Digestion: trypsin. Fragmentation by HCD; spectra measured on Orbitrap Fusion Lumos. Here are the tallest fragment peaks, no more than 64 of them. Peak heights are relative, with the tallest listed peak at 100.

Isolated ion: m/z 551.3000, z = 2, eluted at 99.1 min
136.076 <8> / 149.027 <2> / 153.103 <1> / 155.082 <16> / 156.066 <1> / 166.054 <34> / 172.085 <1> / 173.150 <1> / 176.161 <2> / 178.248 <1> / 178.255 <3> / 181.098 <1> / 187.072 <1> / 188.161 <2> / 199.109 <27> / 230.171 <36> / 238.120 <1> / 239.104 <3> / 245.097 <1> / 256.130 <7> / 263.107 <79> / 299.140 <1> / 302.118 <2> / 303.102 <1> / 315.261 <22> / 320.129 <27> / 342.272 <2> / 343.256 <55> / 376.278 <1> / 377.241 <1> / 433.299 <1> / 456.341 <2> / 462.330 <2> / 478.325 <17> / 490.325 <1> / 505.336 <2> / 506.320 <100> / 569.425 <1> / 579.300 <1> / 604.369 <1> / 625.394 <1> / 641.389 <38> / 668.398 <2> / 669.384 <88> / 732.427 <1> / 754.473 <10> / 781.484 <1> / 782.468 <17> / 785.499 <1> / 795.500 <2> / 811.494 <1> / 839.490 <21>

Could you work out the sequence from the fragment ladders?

The precursor ion (m/z 551.3000, charge 2+) has a neutral mass of 1100.585 Da.

The y ladder begins at 19.018 (water plus a proton) and is read from the C-terminus:
y1 166.054: +147.036 = M(+15.99)
y2 263.107: +97.053 = P
y3 320.129: +57.022 = G
Whole peptide (MH+) minus the last y ion: 781.46 = an unassigned stretch

The b series is read from the N-terminus and starts from a proton (1.007):
b1 343.256: +342.249 = L/I with the terminal +229.16
b2 506.320: +163.064 = Y
b3 669.384: +163.064 = Y
b4 782.468: +113.084 = L/I
b5 839.490: +57.022 = G
Subtract the last b ion from the whole peptide (MH+, less water): 244.09 = a gap that may be M(+15.99) + P (this step gives no order)

Peptide: (tmt)-LYYIGPM(ox) | calculated mass: 1100.578 Da. The ladders do not distinguish L from I.

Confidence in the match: 0.99
Matched peaks:
136.08: Y immonium
155.08: internal GP
166.05: y1
199.11: y2-CH4SO
230.17: tag ion
245.10: y2-H2O
256.13: y3-CH4SO
263.11: y2
302.12: y3-H2O
315.26: a1
320.13: y3
343.26: b1
478.33: a2
506.32: b2
641.39: a3
669.38: b3
754.47: a4
782.47: b4
811.49: a5
839.49: b5